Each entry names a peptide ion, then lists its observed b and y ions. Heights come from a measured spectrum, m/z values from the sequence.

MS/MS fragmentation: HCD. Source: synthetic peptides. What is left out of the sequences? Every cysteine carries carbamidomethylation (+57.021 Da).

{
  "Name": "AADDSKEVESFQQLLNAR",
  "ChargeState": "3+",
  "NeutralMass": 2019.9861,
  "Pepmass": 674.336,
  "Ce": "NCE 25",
  "msms": [[143.081,20,"b2"],[175.119,6,"y1"],[237.145,1,"y4²⁺"],[246.156,13,"y2"],[258.108,7,"b3"],[293.687,2,"y5²⁺"],[357.716,7,"y6²⁺"],[360.199,47,"y3"],[373.135,5,"b4"],[408.690,1,"b8²⁺"],[421.746,15,"y7²⁺"],[460.167,5,"b5"],[473.212,6,"b9²⁺"],[473.283,100,"y4"],[495.280,10,"y8²⁺"],[516.728,11,"b10²⁺"],[538.796,3,"y9²⁺"],[586.367,80,"y5"],[588.262,4,"b6"],[590.262,6,"b11²⁺"],[603.317,2,"y10²⁺"],[652.852,1,"y11²⁺"],[654.291,23,"b12²⁺"],[714.426,100,"y6"],[717.305,8,"b7"],[718.320,41,"b13²⁺"],[774.862,18,"b14²⁺"],[781.420,1,"y13²⁺"],[816.373,21,"b8"],[824.936,5,"y14²⁺"],[831.404,2,"b15²⁺"],[842.484,45,"y7"],[882.450,6,"y15²⁺"],[888.426,1,"b16²⁺"],[923.945,3,"b17²⁺"],[939.963,30,"y16²⁺"],[945.416,29,"b9"],[975.482,3,"y17²⁺"],[989.553,5,"y8"],[1032.448,32,"b10"],[1076.585,6,"y9"],[1179.516,21,"b11"],[1205.627,2,"y10"],[1307.575,9,"b12"],[1433.738,1,"y12"],[1435.634,2,"b13"]]
}

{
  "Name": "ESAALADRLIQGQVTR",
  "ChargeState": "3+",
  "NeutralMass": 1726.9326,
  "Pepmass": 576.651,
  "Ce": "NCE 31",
  "msms": [[175.119,3,"y1"],[217.082,4,"b2"],[276.167,3,"y2"],[288.119,3,"b3"],[359.156,3,"b4"],[375.235,3,"y3"],[503.294,2,"y4"],[535.825,13,"y9²⁺"],[560.315,15,"y5"],[584.820,2,"b11²⁺"],[593.339,17,"y10²⁺"],[628.857,100,"y11²⁺"],[685.399,65,"y12²⁺"],[688.374,22,"y6"],[720.918,40,"y13²⁺"],[756.436,33,"y14²⁺"],[799.952,8,"y15²⁺"],[801.458,5,"y7"],[814.405,1,"b8"],[914.542,1,"y8"],[927.489,1,"b9"],[1040.573,1,"b10"]]
}

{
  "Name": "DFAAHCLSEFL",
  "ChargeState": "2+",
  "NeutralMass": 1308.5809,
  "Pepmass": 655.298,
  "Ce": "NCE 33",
  "msms": [[132.102,100,"y1"],[263.103,25,"b2"],[279.170,90,"y2"],[516.216,12,"b9²⁺"],[542.236,28,"b5"],[589.750,14,"b10²⁺"],[702.266,30,"b6"],[815.350,38,"b7"],[902.383,20,"b8"],[1031.425,63,"b9"],[1178.494,16,"b10"]]
}

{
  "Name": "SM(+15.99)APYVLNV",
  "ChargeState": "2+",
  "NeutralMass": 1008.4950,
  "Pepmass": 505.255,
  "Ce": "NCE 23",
  "msms": [[118.086,100,"y1"],[232.129,52,"y2"],[306.112,11,"b3"],[345.213,13,"y3"],[566.228,20,"b5"],[665.296,79,"b6"],[778.380,38,"b7"]]
}

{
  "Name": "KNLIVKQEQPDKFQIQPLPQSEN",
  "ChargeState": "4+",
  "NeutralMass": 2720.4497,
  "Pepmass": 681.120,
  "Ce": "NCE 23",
  "msms": [[133.061,66,"y1"],[243.145,1,"b2"],[262.103,9,"y2"],[349.135,14,"y3"],[469.313,1,"b4"],[541.322,5,"b9²⁺"],[566.318,2,"b14³⁺"],[568.382,4,"b5"],[574.247,23,"y5"],[604.012,2,"b15³⁺"],[646.698,22,"b16³⁺"],[647.362,12,"b11²⁺"],[679.049,23,"b17³⁺"],[711.409,14,"b12²⁺"],[716.744,100,"b18³⁺"],[749.095,11,"b19³⁺"],[784.384,3,"y7"],[791.781,36,"b20³⁺"],[820.792,18,"b21³⁺"],[848.973,2,"b14²⁺"],[863.806,20,"b22³⁺"],[905.515,8,"b15²⁺"],[969.544,22,"b16²⁺"],[1074.612,49,"b18²⁺"],[1081.636,2,"b9"]]
}

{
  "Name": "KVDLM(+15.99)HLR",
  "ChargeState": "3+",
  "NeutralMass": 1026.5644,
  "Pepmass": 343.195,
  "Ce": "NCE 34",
  "msms": [[175.119,92,"y1"],[213.135,49,"y3²⁺"],[228.171,4,"b2"],[286.652,14,"y4²⁺"],[288.203,89,"y2"],[343.194,28,"y5²⁺"],[343.198,28,"b3"],[370.692,1,"b6²⁺"],[400.708,22,"y6²⁺"],[425.262,100,"y3"],[450.242,5,"y7²⁺"],[456.282,7,"b4"],[572.297,14,"y4"],[685.381,6,"y5"],[800.408,9,"y6"]]
}

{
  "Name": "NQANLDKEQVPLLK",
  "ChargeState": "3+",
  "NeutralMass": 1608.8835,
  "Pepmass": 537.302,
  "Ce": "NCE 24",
  "msms": [[147.113,3,"y1"],[235.670,2,"y4²⁺"],[243.109,25,"b2"],[260.197,2,"y2"],[285.205,1,"y5²⁺"],[314.146,5,"b3"],[349.234,1,"y6²⁺"],[373.281,1,"y3"],[392.701,1,"b7²⁺"],[413.755,1,"y7²⁺"],[428.189,1,"b4"],[457.222,1,"b8²⁺"],[470.334,17,"y4"],[477.803,3,"y8²⁺"],[521.252,2,"b9²⁺"],[535.316,9,"y9²⁺"],[541.273,1,"b5"],[569.402,4,"y5"],[570.786,1,"b10²⁺"],[591.858,10,"y10²⁺"],[619.312,1,"b11²⁺"],[648.880,33,"y11²⁺"],[656.300,1,"b6"],[684.398,100,"y12²⁺"],[697.461,3,"y6"],[732.396,1,"b13²⁺"],[748.428,4,"y13²⁺"],[784.395,1,"b7"],[826.503,2,"y7"],[913.437,1,"b8"],[954.598,1,"y8"],[1041.496,1,"b9"],[1069.625,1,"y9"],[1140.564,1,"b10"],[1182.709,1,"y10"]]
}

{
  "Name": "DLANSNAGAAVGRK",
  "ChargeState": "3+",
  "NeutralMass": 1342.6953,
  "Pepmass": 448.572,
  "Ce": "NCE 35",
  "msms": [[147.113,79,"y1"],[229.118,70,"b2"],[360.235,29,"y3"],[422.243,12,"y9²⁺"],[459.304,20,"y4"],[465.759,35,"y10²⁺"],[501.230,13,"b5"],[522.781,44,"y11²⁺"],[530.341,34,"y5"],[558.299,75,"y12²⁺"],[601.378,35,"y6"],[658.399,100,"y7"],[729.437,44,"y8"],[843.480,27,"y9"]]
}